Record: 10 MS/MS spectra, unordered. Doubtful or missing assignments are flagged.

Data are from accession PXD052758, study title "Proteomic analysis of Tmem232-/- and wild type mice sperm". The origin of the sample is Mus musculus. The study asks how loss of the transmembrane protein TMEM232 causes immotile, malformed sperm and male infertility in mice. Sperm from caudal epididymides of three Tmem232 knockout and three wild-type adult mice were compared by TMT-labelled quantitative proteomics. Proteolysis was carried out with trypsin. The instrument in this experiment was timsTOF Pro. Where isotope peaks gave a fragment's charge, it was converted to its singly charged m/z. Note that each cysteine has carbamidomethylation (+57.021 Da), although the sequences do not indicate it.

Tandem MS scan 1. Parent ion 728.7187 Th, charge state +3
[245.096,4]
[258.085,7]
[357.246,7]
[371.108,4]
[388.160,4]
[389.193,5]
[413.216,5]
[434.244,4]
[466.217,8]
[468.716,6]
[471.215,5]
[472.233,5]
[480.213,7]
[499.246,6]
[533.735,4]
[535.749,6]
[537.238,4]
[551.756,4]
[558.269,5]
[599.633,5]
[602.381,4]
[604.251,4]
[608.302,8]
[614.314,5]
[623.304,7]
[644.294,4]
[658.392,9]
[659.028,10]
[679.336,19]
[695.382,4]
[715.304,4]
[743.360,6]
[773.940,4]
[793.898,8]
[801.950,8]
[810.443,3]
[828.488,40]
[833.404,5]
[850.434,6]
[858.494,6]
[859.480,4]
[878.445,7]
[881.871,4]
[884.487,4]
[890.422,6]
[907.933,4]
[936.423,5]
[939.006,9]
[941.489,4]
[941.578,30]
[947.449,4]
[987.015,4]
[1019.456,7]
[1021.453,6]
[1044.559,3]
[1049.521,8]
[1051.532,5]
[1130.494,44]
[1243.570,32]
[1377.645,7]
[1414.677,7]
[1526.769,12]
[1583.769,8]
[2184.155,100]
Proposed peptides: {"M(ox)T(-h2o)VYLHSENGILGLGPFPLK": "25%"}
Fragment assignments:
[245.096,4] "unassigned"
[258.085,7] "unassigned"
[357.246,7] "y3+"
[371.108,4] "unassigned"
[388.160,4] "unassigned"
[389.193,5] "unassigned"
[413.216,5] "unassigned"
[434.244,4] "unassigned"
[466.217,8] "unassigned"
[468.716,6] "unassigned"
[471.215,5] "b8-H2O++"
[472.233,5] "unassigned"
[480.213,7] "b8++"
[499.246,6] "unassigned"
[533.735,4] "unassigned"
[535.749,6] "unassigned"
[537.238,4] "b9++"
[551.756,4] "unassigned"
[558.269,5] "unassigned"
[599.633,5] "unassigned"
[602.381,4] "unassigned"
[604.251,4] "unassigned"
[608.302,8] "unassigned"
[614.314,5] "unassigned"
[623.304,7] "unassigned"
[644.294,4] "unassigned"
[658.392,9] "y6+"
[659.028,10] "unassigned"
[679.336,19] "unassigned"
[695.382,4] "unassigned"
[715.304,4] "unassigned"
[743.360,6] "b6+"
[773.940,4] "unassigned"
[793.898,8] "unassigned"
[801.950,8] "unassigned"
[810.443,3] "unassigned"
[828.488,40] "y8+"
[833.404,5] "unassigned"
[850.434,6] "unassigned"
[858.494,6] "unassigned"
[859.480,4] "unassigned"
[878.445,7] "unassigned"
[881.871,4] "unassigned"
[884.487,4] "unassigned"
[890.422,6] "unassigned"
[907.933,4] "unassigned"
[936.423,5] "unassigned"
[939.006,9] "unassigned"
[941.489,4] "unassigned"
[941.578,30] "y9+"
[947.449,4] "unassigned"
[987.015,4] "unassigned"
[1019.456,7] "unassigned"
[1021.453,6] "unassigned"
[1044.559,3] "unassigned"
[1049.521,8] "unassigned"
[1051.532,5] "unassigned"
[1130.494,44] "b10+"
[1243.570,32] "b11+"
[1377.645,7] "unassigned"
[1414.677,7] "unassigned"
[1526.769,12] "b14+"
[1583.769,8] "b15+"
[2184.155,100] "precursor+"

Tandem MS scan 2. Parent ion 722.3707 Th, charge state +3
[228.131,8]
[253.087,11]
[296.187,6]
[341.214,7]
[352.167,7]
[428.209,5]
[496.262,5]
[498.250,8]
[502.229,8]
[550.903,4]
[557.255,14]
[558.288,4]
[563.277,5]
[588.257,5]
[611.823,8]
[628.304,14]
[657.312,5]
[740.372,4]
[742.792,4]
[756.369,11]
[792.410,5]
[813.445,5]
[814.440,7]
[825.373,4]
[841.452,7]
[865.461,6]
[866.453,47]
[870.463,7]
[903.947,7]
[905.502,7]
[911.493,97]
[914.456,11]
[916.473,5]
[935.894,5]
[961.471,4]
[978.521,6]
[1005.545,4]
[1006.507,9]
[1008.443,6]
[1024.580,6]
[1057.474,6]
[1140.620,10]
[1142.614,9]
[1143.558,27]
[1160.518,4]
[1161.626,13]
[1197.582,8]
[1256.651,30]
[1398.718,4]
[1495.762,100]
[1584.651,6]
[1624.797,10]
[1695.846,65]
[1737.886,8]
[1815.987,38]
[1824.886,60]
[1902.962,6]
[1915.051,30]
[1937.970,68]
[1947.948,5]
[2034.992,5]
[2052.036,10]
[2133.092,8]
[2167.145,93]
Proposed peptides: {"INLEAEPQEFKPIGTAHN(deam)R": "90%"}
Fragment assignments:
[228.131,8] "b2+"
[253.087,11] "unassigned"
[296.187,6] "unassigned"
[341.214,7] "b3+"
[352.167,7] "unassigned"
[428.209,5] "unassigned"
[496.262,5] "unassigned"
[498.250,8] "y4+"
[502.229,8] "internal PQEF"
[550.903,4] "unassigned"
[557.255,14] "unassigned"
[558.288,4] "unassigned"
[563.277,5] "unassigned"
[588.257,5] "unassigned"
[611.823,8] "unassigned"
[628.304,14] "unassigned"
[657.312,5] "unassigned"
[740.372,4] "unassigned"
[742.792,4] "unassigned"
[756.369,11] "unassigned"
[792.410,5] "unassigned"
[813.445,5] "unassigned"
[814.440,7] "unassigned"
[825.373,4] "unassigned"
[841.452,7] "unassigned"
[865.461,6] "unassigned"
[866.453,47] "y8+"
[870.463,7] "unassigned"
[903.947,7] "y16-H2O++"
[905.502,7] "unassigned"
[911.493,97] "unassigned"
[914.456,11] "unassigned"
[916.473,5] "unassigned"
[935.894,5] "unassigned"
[961.471,4] "unassigned"
[978.521,6] "unassigned"
[1005.545,4] "unassigned"
[1006.507,9] "unassigned"
[1008.443,6] "unassigned"
[1024.580,6] "unassigned"
[1057.474,6] "unassigned"
[1140.620,10] "unassigned"
[1142.614,9] "unassigned"
[1143.558,27] "unassigned"
[1160.518,4] "unassigned"
[1161.626,13] "unassigned"
[1197.582,8] "unassigned"
[1256.651,30] "unassigned"
[1398.718,4] "y12+"
[1495.762,100] "y13+"
[1584.651,6] "unassigned"
[1624.797,10] "y14+"
[1695.846,65] "y15+"
[1737.886,8] "unassigned"
[1815.987,38] "unassigned"
[1824.886,60] "y16+"
[1902.962,6] "unassigned"
[1915.051,30] "unassigned"
[1937.970,68] "y17+"
[1947.948,5] "unassigned"
[2034.992,5] "y18-NH3+"
[2052.036,10] "y18+"
[2133.092,8] "unassigned"
[2167.145,93] "unassigned"

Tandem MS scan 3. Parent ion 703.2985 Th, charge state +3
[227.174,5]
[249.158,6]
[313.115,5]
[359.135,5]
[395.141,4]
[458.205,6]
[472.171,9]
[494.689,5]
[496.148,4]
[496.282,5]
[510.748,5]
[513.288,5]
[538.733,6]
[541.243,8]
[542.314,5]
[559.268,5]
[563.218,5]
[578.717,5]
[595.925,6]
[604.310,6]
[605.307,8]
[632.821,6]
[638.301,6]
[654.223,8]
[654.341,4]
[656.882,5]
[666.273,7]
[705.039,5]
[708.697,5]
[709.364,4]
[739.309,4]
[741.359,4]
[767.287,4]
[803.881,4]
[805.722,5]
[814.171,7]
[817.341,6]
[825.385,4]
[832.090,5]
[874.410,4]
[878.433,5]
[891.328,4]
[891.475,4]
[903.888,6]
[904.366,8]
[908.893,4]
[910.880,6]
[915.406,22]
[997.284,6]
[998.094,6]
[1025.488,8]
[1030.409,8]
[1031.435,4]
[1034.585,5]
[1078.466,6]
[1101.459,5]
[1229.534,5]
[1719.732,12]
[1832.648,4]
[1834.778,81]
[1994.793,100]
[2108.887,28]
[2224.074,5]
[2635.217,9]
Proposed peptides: {"ICDTNYIQYPNYCSFK plus a sodium ion in place of a proton (+21.982 Da), site not determined": "30%"}
Fragment assignments:
[227.174,5] "unassigned"
[249.158,6] "unassigned"
[313.115,5] "unassigned"
[359.135,5] "unassigned"
[395.141,4] "internal CSF"
[458.205,6] "y7++"
[472.171,9] "unassigned"
[494.689,5] "unassigned"
[496.148,4] "unassigned"
[496.282,5] "unassigned"
[510.748,5] "unassigned"
[513.288,5] "unassigned"
[538.733,6] "unassigned"
[541.243,8] "y4+"
[542.314,5] "unassigned"
[559.268,5] "unassigned"
[563.218,5] "unassigned"
[578.717,5] "unassigned"
[595.925,6] "unassigned"
[604.310,6] "unassigned"
[605.307,8] "unassigned"
[632.821,6] "unassigned"
[638.301,6] "unassigned"
[654.223,8] "unassigned"
[654.341,4] "unassigned"
[656.882,5] "unassigned"
[666.273,7] "unassigned"
[705.039,5] "unassigned"
[708.697,5] "unassigned"
[709.364,4] "unassigned"
[739.309,4] "unassigned"
[741.359,4] "unassigned"
[767.287,4] "unassigned"
[803.881,4] "unassigned"
[805.722,5] "unassigned"
[814.171,7] "unassigned"
[817.341,6] "unassigned"
[825.385,4] "unassigned"
[832.090,5] "unassigned"
[874.410,4] "unassigned"
[878.433,5] "unassigned"
[891.328,4] "unassigned"
[891.475,4] "unassigned"
[903.888,6] "unassigned"
[904.366,8] "unassigned"
[908.893,4] "y14-H2O++"
[910.880,6] "unassigned"
[915.406,22] "y7+"
[997.284,6] "unassigned"
[998.094,6] "unassigned"
[1025.488,8] "unassigned"
[1030.409,8] "b8+"
[1031.435,4] "unassigned"
[1034.585,5] "unassigned"
[1078.466,6] "y8+"
[1101.459,5] "unassigned"
[1229.534,5] "unassigned"
[1719.732,12] "unassigned"
[1832.648,4] "unassigned"
[1834.778,81] "y14+"
[1994.793,100] "y15+"
[2108.887,28] "unassigned"
[2224.074,5] "unassigned"
[2635.217,9] "unassigned"

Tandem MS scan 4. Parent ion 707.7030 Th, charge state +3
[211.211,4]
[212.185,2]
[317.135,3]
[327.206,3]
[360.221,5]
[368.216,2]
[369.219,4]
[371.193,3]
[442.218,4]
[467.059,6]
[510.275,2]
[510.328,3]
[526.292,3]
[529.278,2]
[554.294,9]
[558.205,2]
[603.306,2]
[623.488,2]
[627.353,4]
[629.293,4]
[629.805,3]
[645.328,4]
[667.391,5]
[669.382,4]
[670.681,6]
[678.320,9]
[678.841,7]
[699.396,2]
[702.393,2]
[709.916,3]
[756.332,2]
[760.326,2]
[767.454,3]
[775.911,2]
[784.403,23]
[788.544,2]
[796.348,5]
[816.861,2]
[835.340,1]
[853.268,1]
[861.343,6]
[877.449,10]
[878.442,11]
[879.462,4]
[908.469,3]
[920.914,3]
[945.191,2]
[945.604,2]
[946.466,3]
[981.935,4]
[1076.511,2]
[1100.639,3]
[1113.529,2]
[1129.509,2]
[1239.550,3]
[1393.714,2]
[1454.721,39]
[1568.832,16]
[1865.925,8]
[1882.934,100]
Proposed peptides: {"(+26)-LVEWIVVQCGPDVGRPDR": "40%"}
Fragment assignments:
[211.211,4] "unassigned"
[212.185,2] "unassigned"
[317.135,3] "unassigned"
[327.206,3] "internal VVQ"
[360.221,5] "unassigned"
[368.216,2] "b3+"
[369.219,4] "unassigned"
[371.193,3] "unassigned"
[442.218,4] "unassigned"
[467.059,6] "unassigned"
[510.275,2] "unassigned"
[510.328,3] "unassigned"
[526.292,3] "unassigned"
[529.278,2] "unassigned"
[554.294,9] "b4+"
[558.205,2] "unassigned"
[603.306,2] "unassigned"
[623.488,2] "unassigned"
[627.353,4] "unassigned"
[629.293,4] "unassigned"
[629.805,3] "unassigned"
[645.328,4] "unassigned"
[667.391,5] "b5+"
[669.382,4] "unassigned"
[670.681,6] "unassigned"
[678.320,9] "y12++"
[678.841,7] "unassigned"
[699.396,2] "y6+"
[702.393,2] "unassigned"
[709.916,3] "unassigned"
[756.332,2] "unassigned"
[760.326,2] "unassigned"
[767.454,3] "unassigned"
[775.911,2] "unassigned"
[784.403,23] "y14++"
[788.544,2] "unassigned"
[796.348,5] "unassigned"
[816.861,2] "unassigned"
[835.340,1] "unassigned"
[853.268,1] "unassigned"
[861.343,6] "unassigned"
[877.449,10] "y15++"
[878.442,11] "unassigned"
[879.462,4] "unassigned"
[908.469,3] "unassigned"
[920.914,3] "unassigned"
[945.191,2] "unassigned"
[945.604,2] "unassigned"
[946.466,3] "unassigned"
[981.935,4] "unassigned"
[1076.511,2] "unassigned"
[1100.639,3] "unassigned"
[1113.529,2] "unassigned"
[1129.509,2] "unassigned"
[1239.550,3] "y11-NH3+"
[1393.714,2] "unassigned"
[1454.721,39] "y13+"
[1568.832,16] "unassigned"
[1865.925,8] "y16-NH3+"
[1882.934,100] "y16+"

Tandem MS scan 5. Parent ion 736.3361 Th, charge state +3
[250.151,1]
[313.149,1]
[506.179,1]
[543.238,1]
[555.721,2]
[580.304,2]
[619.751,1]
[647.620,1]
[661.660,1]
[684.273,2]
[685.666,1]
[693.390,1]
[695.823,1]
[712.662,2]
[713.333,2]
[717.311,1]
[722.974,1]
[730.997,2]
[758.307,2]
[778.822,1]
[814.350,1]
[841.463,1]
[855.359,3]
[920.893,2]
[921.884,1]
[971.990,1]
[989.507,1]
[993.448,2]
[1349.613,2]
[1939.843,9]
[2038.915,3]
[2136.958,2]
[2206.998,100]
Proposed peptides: {"APVVMGSSEDVQEFLEIYR, carrying a calcium ion in place of two protons (+37.947 Da) at an undetermined site": "40%"}
Fragment assignments:
[250.151,1] "b3-H2O+"
[313.149,1] "unassigned"
[506.179,1] "unassigned"
[543.238,1] "unassigned"
[555.721,2] "unassigned"
[580.304,2] "y4+"
[619.751,1] "unassigned"
[647.620,1] "unassigned"
[661.660,1] "unassigned"
[684.273,2] "unassigned"
[685.666,1] "unassigned"
[693.390,1] "y5+"
[695.823,1] "unassigned"
[712.662,2] "y18+++"
[713.333,2] "unassigned"
[717.311,1] "unassigned"
[722.974,1] "unassigned"
[730.997,2] "unassigned"
[758.307,2] "unassigned"
[778.822,1] "unassigned"
[814.350,1] "unassigned"
[841.463,1] "unassigned"
[855.359,3] "y14++"
[920.893,2] "y15++"
[921.884,1] "unassigned"
[971.990,1] "unassigned"
[989.507,1] "unassigned"
[993.448,2] "unassigned"
[1349.613,2] "y10+"
[1939.843,9] "y16+"
[2038.915,3] "y17+"
[2136.958,2] "unassigned"
[2206.998,100] "precursor+"

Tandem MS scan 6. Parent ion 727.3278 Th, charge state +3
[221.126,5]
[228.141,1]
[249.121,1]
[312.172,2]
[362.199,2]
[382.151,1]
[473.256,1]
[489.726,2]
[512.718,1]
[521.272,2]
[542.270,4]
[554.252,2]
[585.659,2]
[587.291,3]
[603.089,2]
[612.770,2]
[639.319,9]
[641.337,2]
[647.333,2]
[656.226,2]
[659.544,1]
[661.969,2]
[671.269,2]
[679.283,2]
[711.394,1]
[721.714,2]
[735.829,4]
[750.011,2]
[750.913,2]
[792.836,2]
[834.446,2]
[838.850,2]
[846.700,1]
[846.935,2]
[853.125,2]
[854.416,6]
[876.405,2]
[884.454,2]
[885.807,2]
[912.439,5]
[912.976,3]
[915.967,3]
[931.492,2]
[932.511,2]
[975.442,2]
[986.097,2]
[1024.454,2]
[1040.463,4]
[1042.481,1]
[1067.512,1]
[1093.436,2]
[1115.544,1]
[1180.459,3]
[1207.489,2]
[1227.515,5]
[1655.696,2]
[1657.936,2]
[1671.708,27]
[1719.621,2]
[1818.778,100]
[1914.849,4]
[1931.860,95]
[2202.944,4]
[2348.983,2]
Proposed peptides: {"TFIFSDLEYMGQSPGFYR + a sodium ion in place of a proton (+21.982 Da) (site open)": "90%"}
Fragment assignments:
[221.126,5] "a2+"
[228.141,1] "unassigned"
[249.121,1] "b2+"
[312.172,2] "unassigned"
[362.199,2] "unassigned"
[382.151,1] "unassigned"
[473.256,1] "unassigned"
[489.726,2] "unassigned"
[512.718,1] "unassigned"
[521.272,2] "unassigned"
[542.270,4] "y4+"
[554.252,2] "unassigned"
[585.659,2] "unassigned"
[587.291,3] "unassigned"
[603.089,2] "unassigned"
[612.770,2] "unassigned"
[639.319,9] "y5+"
[641.337,2] "unassigned"
[647.333,2] "unassigned"
[656.226,2] "unassigned"
[659.544,1] "unassigned"
[661.969,2] "unassigned"
[671.269,2] "unassigned"
[679.283,2] "unassigned"
[711.394,1] "unassigned"
[721.714,2] "unassigned"
[735.829,4] "unassigned"
[750.011,2] "unassigned"
[750.913,2] "unassigned"
[792.836,2] "y13++"
[834.446,2] "unassigned"
[838.850,2] "unassigned"
[846.700,1] "unassigned"
[846.935,2] "unassigned"
[853.125,2] "unassigned"
[854.416,6] "y7+"
[876.405,2] "unassigned"
[884.454,2] "unassigned"
[885.807,2] "unassigned"
[912.439,5] "unassigned"
[912.976,3] "unassigned"
[915.967,3] "unassigned"
[931.492,2] "unassigned"
[932.511,2] "unassigned"
[975.442,2] "b8+"
[986.097,2] "unassigned"
[1024.454,2] "y9-H2O+"
[1040.463,4] "unassigned"
[1042.481,1] "y9+"
[1067.512,1] "unassigned"
[1093.436,2] "unassigned"
[1115.544,1] "unassigned"
[1180.459,3] "unassigned"
[1207.489,2] "unassigned"
[1227.515,5] "unassigned"
[1655.696,2] "unassigned"
[1657.936,2] "unassigned"
[1671.708,27] "y14+"
[1719.621,2] "unassigned"
[1818.778,100] "y15+"
[1914.849,4] "y16-NH3+"
[1931.860,95] "y16+"
[2202.944,4] "unassigned"
[2348.983,2] "unassigned"

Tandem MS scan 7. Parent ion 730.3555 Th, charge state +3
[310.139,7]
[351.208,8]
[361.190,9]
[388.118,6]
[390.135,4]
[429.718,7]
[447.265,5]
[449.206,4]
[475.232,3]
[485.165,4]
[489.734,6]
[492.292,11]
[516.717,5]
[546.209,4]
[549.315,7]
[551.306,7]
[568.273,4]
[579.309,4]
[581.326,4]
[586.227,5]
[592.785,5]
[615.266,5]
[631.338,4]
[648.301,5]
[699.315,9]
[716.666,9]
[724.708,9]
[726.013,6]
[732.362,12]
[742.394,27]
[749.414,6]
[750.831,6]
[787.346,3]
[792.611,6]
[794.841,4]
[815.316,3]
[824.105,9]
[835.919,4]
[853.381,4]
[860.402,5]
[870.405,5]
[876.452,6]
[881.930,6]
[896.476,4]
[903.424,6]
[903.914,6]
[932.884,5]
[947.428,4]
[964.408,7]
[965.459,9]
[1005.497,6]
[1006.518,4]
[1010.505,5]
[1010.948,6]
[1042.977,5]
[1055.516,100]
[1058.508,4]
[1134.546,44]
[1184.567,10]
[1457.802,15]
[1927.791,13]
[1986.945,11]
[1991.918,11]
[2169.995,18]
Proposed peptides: {"HIQIGPTEEEPSEYFVTGR": "90%"}
Fragment assignments:
[310.139,7] "unassigned"
[351.208,8] "a3+"
[361.190,9] "unassigned"
[388.118,6] "unassigned"
[390.135,4] "unassigned"
[429.718,7] "unassigned"
[447.265,5] "unassigned"
[449.206,4] "unassigned"
[475.232,3] "unassigned"
[485.165,4] "unassigned"
[489.734,6] "unassigned"
[492.292,11] "b4+"
[516.717,5] "unassigned"
[546.209,4] "unassigned"
[549.315,7] "b5+"
[551.306,7] "unassigned"
[568.273,4] "unassigned"
[579.309,4] "unassigned"
[581.326,4] "unassigned"
[586.227,5] "unassigned"
[592.785,5] "y10++"
[615.266,5] "unassigned"
[631.338,4] "unassigned"
[648.301,5] "y11-H2O++"
[699.315,9] "unassigned"
[716.666,9] "unassigned"
[724.708,9] "unassigned"
[726.013,6] "unassigned"
[732.362,12] "unassigned"
[742.394,27] "y6+"
[749.414,6] "unassigned"
[750.831,6] "unassigned"
[787.346,3] "unassigned"
[792.611,6] "unassigned"
[794.841,4] "unassigned"
[815.316,3] "unassigned"
[824.105,9] "unassigned"
[835.919,4] "unassigned"
[853.381,4] "unassigned"
[860.402,5] "unassigned"
[870.405,5] "b15-H2O++"
[876.452,6] "b8+"
[881.930,6] "unassigned"
[896.476,4] "unassigned"
[903.424,6] "unassigned"
[903.914,6] "unassigned"
[932.884,5] "unassigned"
[947.428,4] "unassigned"
[964.408,7] "unassigned"
[965.459,9] "unassigned"
[1005.497,6] "b9+"
[1006.518,4] "unassigned"
[1010.505,5] "unassigned"
[1010.948,6] "unassigned"
[1042.977,5] "unassigned"
[1055.516,100] "y9+"
[1058.508,4] "unassigned"
[1134.546,44] "b10+"
[1184.567,10] "y10+"
[1457.802,15] "unassigned"
[1927.791,13] "unassigned"
[1986.945,11] "unassigned"
[1991.918,11] "unassigned"
[2169.995,18] "unassigned"

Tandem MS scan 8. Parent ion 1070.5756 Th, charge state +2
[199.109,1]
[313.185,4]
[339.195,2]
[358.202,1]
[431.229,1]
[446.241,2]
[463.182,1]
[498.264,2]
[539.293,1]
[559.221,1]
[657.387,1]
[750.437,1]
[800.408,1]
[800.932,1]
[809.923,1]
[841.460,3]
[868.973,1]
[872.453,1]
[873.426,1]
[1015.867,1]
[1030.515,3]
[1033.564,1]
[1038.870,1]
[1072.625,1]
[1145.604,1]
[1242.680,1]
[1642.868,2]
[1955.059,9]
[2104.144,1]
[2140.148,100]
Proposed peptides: {"GQPSKPFVGVLSAGIN(deam)AASPNK": "60%", "GQPSKPFVGVLSAGINAASPN(deam)K": "15%"}
The peaks do not settle the modification site.
Fragment assignments for the first candidate:
[199.109,1] "unassigned"
[313.185,4] "unassigned"
[339.195,2] "unassigned"
[358.202,1] "y3+"
[431.229,1] "unassigned"
[446.241,2] "unassigned"
[463.182,1] "unassigned"
[498.264,2] "b5+"
[539.293,1] "unassigned"
[559.221,1] "unassigned"
[657.387,1] "unassigned"
[750.437,1] "unassigned"
[800.408,1] "unassigned"
[800.932,1] "unassigned"
[809.923,1] "unassigned"
[841.460,3] "b8+"
[868.973,1] "unassigned"
[872.453,1] "y9+"
[873.426,1] "unassigned"
[1015.867,1] "unassigned"
[1030.515,3] "y11+"
[1033.564,1] "y21-NH3++"
[1038.870,1] "unassigned"
[1072.625,1] "unassigned"
[1145.604,1] "unassigned"
[1242.680,1] "y13+"
[1642.868,2] "y17+"
[1955.059,9] "y20+"
[2104.144,1] "unassigned"
[2140.148,100] "precursor+"

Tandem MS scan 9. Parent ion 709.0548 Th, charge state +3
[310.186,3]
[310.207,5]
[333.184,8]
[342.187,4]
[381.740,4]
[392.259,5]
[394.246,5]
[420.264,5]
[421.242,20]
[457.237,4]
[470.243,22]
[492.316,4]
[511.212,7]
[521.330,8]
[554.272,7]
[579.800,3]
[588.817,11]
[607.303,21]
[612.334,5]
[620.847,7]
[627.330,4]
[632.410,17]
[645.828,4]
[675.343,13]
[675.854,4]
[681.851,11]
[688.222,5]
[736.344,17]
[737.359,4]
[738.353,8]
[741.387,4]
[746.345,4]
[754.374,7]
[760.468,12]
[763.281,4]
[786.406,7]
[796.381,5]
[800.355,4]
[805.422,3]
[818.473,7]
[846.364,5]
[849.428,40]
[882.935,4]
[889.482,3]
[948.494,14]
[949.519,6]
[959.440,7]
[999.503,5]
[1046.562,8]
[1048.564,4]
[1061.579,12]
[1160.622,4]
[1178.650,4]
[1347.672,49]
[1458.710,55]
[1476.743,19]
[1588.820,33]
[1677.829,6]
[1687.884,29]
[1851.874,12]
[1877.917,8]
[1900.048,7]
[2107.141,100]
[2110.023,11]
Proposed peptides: {"QPLVVLQGNN(deam)IVLEHHASR": "80%", "QPLVVLQGN(deam)NIVLEHHASR": "20%"}
The peaks do not settle the modification site.
Fragment assignments for the first candidate:
[310.186,3] "unassigned"
[310.207,5] "unassigned"
[333.184,8] "y3+"
[342.187,4] "unassigned"
[381.740,4] "unassigned"
[392.259,5] "unassigned"
[394.246,5] "unassigned"
[420.264,5] "b4-H2O+"
[421.242,20] "b4-NH3+"
[457.237,4] "unassigned"
[470.243,22] "y4+"
[492.316,4] "unassigned"
[511.212,7] "unassigned"
[521.330,8] "unassigned"
[554.272,7] "unassigned"
[579.800,3] "y10-H2O++"
[588.817,11] "unassigned"
[607.303,21] "y5+"
[612.334,5] "unassigned"
[620.847,7] "unassigned"
[627.330,4] "unassigned"
[632.410,17] "b6-H2O+"
[645.828,4] "y11++"
[675.343,13] "unassigned"
[675.854,4] "unassigned"
[681.851,11] "unassigned"
[688.222,5] "unassigned"
[736.344,17] "y6+"
[737.359,4] "unassigned"
[738.353,8] "unassigned"
[741.387,4] "unassigned"
[746.345,4] "unassigned"
[754.374,7] "unassigned"
[760.468,12] "b7-H2O+"
[763.281,4] "unassigned"
[786.406,7] "y14-NH3++"
[796.381,5] "unassigned"
[800.355,4] "unassigned"
[805.422,3] "unassigned"
[818.473,7] "b8-NH3+"
[846.364,5] "unassigned"
[849.428,40] "y7+"
[882.935,4] "unassigned"
[889.482,3] "unassigned"
[948.494,14] "y8+"
[949.519,6] "unassigned"
[959.440,7] "unassigned"
[999.503,5] "unassigned"
[1046.562,8] "b10-H2O+"
[1048.564,4] "unassigned"
[1061.579,12] "y9+"
[1160.622,4] "b11-NH3+"
[1178.650,4] "unassigned"
[1347.672,49] "y12+"
[1458.710,55] "y13-NH3+"
[1476.743,19] "unassigned"
[1588.820,33] "y14+"
[1677.829,6] "unassigned"
[1687.884,29] "y15+"
[1851.874,12] "unassigned"
[1877.917,8] "unassigned"
[1900.048,7] "y17+"
[2107.141,100] "unassigned"
[2110.023,11] "unassigned"

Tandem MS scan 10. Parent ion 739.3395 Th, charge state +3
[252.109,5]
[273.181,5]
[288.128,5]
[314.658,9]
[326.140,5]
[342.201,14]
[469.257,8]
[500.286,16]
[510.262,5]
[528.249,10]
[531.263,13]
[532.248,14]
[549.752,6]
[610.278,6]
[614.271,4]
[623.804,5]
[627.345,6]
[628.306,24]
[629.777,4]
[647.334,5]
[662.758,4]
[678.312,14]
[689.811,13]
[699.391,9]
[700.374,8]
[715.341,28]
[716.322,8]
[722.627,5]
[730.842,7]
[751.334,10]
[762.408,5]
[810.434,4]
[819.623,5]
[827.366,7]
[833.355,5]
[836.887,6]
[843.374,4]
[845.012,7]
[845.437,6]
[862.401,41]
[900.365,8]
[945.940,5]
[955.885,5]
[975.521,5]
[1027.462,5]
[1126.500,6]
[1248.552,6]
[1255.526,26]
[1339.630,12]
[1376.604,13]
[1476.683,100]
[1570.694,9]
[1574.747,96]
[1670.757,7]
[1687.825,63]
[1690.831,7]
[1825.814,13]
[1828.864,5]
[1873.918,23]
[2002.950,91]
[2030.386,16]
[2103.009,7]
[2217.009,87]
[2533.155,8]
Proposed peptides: {"YGGLHFSDQVEVFSPPGSDR plus a sodium ion in place of a proton (+21.982 Da), site not determined": "40%"}
Fragment assignments:
[252.109,5] "unassigned"
[273.181,5] "unassigned"
[288.128,5] "unassigned"
[314.658,9] "y6++"
[326.140,5] "unassigned"
[342.201,14] "unassigned"
[469.257,8] "unassigned"
[500.286,16] "unassigned"
[510.262,5] "unassigned"
[528.249,10] "b5+"
[531.263,13] "unassigned"
[532.248,14] "unassigned"
[549.752,6] "unassigned"
[610.278,6] "unassigned"
[614.271,4] "unassigned"
[623.804,5] "unassigned"
[627.345,6] "unassigned"
[628.306,24] "y6+"
[629.777,4] "unassigned"
[647.334,5] "unassigned"
[662.758,4] "unassigned"
[678.312,14] "unassigned"
[689.811,13] "unassigned"
[699.391,9] "unassigned"
[700.374,8] "unassigned"
[715.341,28] "y7+"
[716.322,8] "unassigned"
[722.627,5] "unassigned"
[730.842,7] "unassigned"
[751.334,10] "b13++"
[762.408,5] "unassigned"
[810.434,4] "unassigned"
[819.623,5] "unassigned"
[827.366,7] "unassigned"
[833.355,5] "unassigned"
[836.887,6] "unassigned"
[843.374,4] "b15++"
[845.012,7] "unassigned"
[845.437,6] "unassigned"
[862.401,41] "y8+"
[900.365,8] "unassigned"
[945.940,5] "unassigned"
[955.885,5] "unassigned"
[975.521,5] "unassigned"
[1027.462,5] "unassigned"
[1126.500,6] "unassigned"
[1248.552,6] "unassigned"
[1255.526,26] "b11+"
[1339.630,12] "y12+"
[1376.604,13] "unassigned"
[1476.683,100] "unassigned"
[1570.694,9] "b14-H2O+"
[1574.747,96] "unassigned"
[1670.757,7] "y15-H2O+"
[1687.825,63] "unassigned"
[1690.831,7] "unassigned"
[1825.814,13] "y16+"
[1828.864,5] "unassigned"
[1873.918,23] "unassigned"
[2002.950,91] "unassigned"
[2030.386,16] "unassigned"
[2103.009,7] "unassigned"
[2217.009,87] "unassigned"
[2533.155,8] "unassigned"